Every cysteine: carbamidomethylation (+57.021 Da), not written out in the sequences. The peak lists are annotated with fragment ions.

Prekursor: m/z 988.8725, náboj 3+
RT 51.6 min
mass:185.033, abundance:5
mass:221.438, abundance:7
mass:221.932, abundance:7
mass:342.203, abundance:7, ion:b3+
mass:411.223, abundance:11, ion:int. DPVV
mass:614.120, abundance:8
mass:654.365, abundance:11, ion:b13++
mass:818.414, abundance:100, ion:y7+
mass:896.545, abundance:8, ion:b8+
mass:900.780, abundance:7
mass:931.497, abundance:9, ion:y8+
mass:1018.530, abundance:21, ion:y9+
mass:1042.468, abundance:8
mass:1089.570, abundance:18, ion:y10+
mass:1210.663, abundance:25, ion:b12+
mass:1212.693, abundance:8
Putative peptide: ELVALKEIAAGDPVVDAAIASIPPSAYQR
How sure: 90%
Intensity explained: 80%
Cleavages seen: 8 of 28
Species: Chaetomium thermophilum
Precursor neutral mass: 2963.596 Da
Residues the ladder does not order: E1-V3, A4-I8, A9-D12, V14-I19, P23-R29

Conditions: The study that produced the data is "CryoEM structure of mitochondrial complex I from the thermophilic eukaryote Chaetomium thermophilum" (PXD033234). Origin (species): Thermochaetoides thermophila. Mitochondrial complex I was purified from the thermophilic fungus Chaetomium thermophilum for a cryo-EM structure study. A single proteomic run checks the protein composition of the purified complex. Conditions of this sample: material: purified mitochondrial complex I. Proteins were proteolysed with trypsin. MS instrument: Orbitrap Fusion Lumos | fragmentation: HCD.